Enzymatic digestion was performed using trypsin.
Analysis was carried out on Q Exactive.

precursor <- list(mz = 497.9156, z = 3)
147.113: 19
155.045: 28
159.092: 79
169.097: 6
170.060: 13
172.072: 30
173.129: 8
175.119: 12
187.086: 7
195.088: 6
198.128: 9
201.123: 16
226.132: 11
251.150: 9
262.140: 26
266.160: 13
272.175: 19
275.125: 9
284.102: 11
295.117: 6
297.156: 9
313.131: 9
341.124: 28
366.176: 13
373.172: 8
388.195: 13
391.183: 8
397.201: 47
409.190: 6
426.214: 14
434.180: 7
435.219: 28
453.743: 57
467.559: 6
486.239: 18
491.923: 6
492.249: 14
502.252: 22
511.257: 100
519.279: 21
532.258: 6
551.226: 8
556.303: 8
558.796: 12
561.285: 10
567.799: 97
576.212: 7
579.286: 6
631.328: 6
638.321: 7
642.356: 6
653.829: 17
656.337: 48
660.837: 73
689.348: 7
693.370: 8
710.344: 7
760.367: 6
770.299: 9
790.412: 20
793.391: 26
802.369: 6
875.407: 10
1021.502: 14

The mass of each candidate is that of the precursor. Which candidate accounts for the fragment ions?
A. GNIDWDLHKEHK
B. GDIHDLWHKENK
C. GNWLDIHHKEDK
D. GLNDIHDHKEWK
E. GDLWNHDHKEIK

C (GNWLDIHHKEDK). Per candidate, the matched b and y ions number 4 for A, 1 for B, 13 for C, 1 for D and 2 for E.

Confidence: 0.99
Fragment ions:
147.113: y1
262.140: y2
391.183: y3
519.279: y4
656.337: y5
793.391: y6
397.201: y6^2+
453.743: y7^2+
1021.502: y8
511.257: y8^2+
567.799: y9^2+
660.837: y10^2+
172.072: b2
373.172: y3-18
502.252: y4-17
638.321: y5-18
388.195: y6-18^2+
558.796: y9-18^2+
155.045: b2-17
341.124: b3-17
251.150: internal IH
266.160: internal HK
275.125: internal HH
366.176: internal DIH
159.092: W immonium